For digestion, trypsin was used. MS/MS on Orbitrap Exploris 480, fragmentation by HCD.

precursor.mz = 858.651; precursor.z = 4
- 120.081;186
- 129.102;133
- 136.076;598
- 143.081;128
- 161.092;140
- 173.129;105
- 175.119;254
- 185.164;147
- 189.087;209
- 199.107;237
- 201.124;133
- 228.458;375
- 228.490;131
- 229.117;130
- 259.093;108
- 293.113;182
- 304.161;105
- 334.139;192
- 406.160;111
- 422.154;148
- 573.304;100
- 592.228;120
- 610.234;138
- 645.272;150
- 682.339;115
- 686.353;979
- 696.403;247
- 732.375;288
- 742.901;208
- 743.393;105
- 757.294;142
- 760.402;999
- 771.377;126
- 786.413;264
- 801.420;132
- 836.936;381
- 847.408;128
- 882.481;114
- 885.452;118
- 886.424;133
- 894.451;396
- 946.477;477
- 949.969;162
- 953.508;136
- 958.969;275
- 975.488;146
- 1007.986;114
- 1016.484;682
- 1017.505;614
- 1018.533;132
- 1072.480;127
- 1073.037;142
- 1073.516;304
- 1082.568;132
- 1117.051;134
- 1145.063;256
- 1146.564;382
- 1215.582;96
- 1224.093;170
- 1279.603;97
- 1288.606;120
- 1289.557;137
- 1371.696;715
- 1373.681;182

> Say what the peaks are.
- 175.119: y1+ +R
- 304.161: y2+ +E
- 732.375: y5+ +WNK
- 847.408: y6+ +D
- 975.488: y7+ +K
- 573.304: y9++ +GL
- 1371.696: y11+ +PE
- 686.353: y11++
- 742.901: y12++ +L
- 786.413: y13++ +S
- 836.936: y14++ +T
- 894.451: y15++ +D
- 958.969: y16++ +E
- 1016.484: y17++ +D
- 1073.037: y18++ +L
- 1145.063: y20++ +GS
- 1224.093: y22++ +GT
- 1288.606: y23++ +E
- 189.087: b2+ +ST
- 610.234: b5+ +YEE
- 757.294: b6+ +F
- 885.452: y15-H2O++
- 949.969: y16-H2O++
- 1215.582: y22-NH3++
- 1279.603: y23-H2O++
- 334.139: b3-H2O+
- 592.228: b5-H2O+
- 161.092: a2+
- 173.129: SL-CO internal
- 201.124: SL internal
- 229.117: VE internal
- 259.093: EE internal
- 293.113: YE internal
- 406.160: EEF internal
- 422.154: YEE internal
- 120.081: imm. F
- 136.076: imm. Y

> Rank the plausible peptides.
STYEEFVEGTGSLDEDTSLPEGLKDWNKER
Probability: 99%